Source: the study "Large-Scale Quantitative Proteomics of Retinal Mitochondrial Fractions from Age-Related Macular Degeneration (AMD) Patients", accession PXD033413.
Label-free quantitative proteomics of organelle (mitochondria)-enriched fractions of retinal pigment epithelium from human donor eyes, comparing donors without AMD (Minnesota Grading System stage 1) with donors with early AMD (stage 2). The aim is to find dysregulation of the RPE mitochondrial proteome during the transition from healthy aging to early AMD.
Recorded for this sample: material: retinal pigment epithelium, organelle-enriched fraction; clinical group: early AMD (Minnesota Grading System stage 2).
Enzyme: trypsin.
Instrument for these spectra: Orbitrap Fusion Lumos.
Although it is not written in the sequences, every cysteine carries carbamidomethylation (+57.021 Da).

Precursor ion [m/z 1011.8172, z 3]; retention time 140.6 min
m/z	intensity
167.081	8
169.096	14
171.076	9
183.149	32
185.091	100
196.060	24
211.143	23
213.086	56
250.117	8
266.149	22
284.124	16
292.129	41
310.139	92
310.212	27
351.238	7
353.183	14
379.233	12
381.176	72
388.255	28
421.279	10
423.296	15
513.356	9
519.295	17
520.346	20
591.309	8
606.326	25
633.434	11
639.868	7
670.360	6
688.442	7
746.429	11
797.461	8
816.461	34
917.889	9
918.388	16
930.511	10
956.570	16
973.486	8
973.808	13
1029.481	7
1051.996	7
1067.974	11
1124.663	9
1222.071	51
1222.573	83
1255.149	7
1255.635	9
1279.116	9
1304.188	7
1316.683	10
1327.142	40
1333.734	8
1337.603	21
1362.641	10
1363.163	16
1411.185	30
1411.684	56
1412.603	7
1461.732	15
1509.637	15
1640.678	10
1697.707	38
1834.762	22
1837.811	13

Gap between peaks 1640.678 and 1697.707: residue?
Difference 57.029, in line with glycine (G) (residue mass 57.021).

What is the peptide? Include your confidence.
DPPAPLPLVIWHGMGDSCCNPLSMGAIK (prob. 99%)

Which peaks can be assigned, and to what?
169.096 int PA
183.149 int PL-CO
185.091 a2
211.143 int PL
213.086 b2
266.149 int PPA
292.129 b3-H2O
310.139 b3
310.212 int PLV
353.183 a4
379.233 int PAPL
381.176 b4
388.255 y4
421.279 int PLPL
423.296 int LPLV
519.295 y5
520.346 int PLPLV
591.309 b6
606.326 y6
633.434 int PLPLVI
670.360 b7-H2O
746.429 int PLVIWH
816.461 y8
917.889 y17++
918.388 y17++ iso1
930.511 y9
1222.071 y22++
1222.573 y22++ iso1
1327.142 y24++
1337.603 y12
1362.641 y25++
1411.185 y26++
1411.684 y26++ iso1
1509.637 y14
1640.678 y15
1697.707 y16
1834.762 y17